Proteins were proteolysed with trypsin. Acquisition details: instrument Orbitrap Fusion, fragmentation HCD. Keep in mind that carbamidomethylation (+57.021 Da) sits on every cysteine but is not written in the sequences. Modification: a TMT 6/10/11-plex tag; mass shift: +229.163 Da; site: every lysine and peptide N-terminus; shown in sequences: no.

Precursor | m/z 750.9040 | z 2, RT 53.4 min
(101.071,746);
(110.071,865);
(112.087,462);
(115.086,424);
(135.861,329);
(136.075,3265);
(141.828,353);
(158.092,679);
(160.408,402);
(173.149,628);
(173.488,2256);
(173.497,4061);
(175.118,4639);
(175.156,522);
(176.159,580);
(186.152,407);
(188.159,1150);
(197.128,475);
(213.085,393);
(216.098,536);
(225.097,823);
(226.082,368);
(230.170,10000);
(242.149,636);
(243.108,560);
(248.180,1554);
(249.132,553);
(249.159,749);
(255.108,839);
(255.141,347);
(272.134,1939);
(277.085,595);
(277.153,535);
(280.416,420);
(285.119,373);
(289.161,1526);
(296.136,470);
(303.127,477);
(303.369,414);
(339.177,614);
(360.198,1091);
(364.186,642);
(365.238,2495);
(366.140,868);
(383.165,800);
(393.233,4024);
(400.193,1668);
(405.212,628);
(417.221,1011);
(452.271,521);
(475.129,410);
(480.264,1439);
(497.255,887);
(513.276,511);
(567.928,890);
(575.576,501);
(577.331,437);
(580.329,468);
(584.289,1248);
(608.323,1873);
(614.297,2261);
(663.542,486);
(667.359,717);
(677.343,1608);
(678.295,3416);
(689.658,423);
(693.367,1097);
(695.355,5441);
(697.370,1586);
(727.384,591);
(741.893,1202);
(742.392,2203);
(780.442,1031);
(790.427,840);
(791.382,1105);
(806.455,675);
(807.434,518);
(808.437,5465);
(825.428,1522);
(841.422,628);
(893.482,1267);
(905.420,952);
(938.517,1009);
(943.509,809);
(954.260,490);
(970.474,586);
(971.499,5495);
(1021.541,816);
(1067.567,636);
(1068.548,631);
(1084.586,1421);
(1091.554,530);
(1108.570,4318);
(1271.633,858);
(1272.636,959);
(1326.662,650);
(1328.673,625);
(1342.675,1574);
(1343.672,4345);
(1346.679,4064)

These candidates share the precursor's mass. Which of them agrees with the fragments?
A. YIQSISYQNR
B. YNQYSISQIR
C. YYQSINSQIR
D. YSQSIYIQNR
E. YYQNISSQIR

D, YSQSIYIQNR. Matched b and y ions: 6 for A, 3 for B, 3 for C, 15 for D and 3 for E.

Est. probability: 0.99
Peak assignments: 101.071 Imm-Q, 112.087 Imm-R-NH3, 136.075 Imm-Y, 158.092 y1-NH3, 175.118 y1, 216.098 internal SQ, 230.170 intact tag, 242.149 internal IQ, 243.108 internal QN, 249.159 internal IY-CO, 272.134 y2-NH3, 277.153 internal IY, 285.119 internal SQS-H2O, 289.161 y2, 303.127 internal SQS, 364.186 internal SIY, 365.238 a1, 393.233 b1, 400.193 y3-NH3, 405.212 internal YIQ, 417.221 y3, 452.271 a2, 480.264 b2, 513.276 y4-NH3, 580.329 a3, 608.323 b3, 667.359 a4, 677.343 b4-H2O, 693.367 y5, 695.355 b4, 741.893 p-H2O(2+), 742.392 p-NH3(2+), 780.442 a5, 790.427 b5-H2O, 806.455 y6, 808.437 b5, 893.482 y7, 943.509 a6, 971.499 b6, 1021.541 y8, 1067.567 b7-NH3, 1084.586 b7, 1091.554 y9-NH3, 1108.570 y9
Further peaks fit a co-eluting peptide: M(+15.99)EGDLNEM(+15.99)EIQLSHANR (3+, m/z 750.02): 360.198 y3, 497.255 y4, 584.289 y5, 678.295 b4, 697.370 y6, 791.382 b5, 825.428 y7, 905.420 b6, 938.517 y8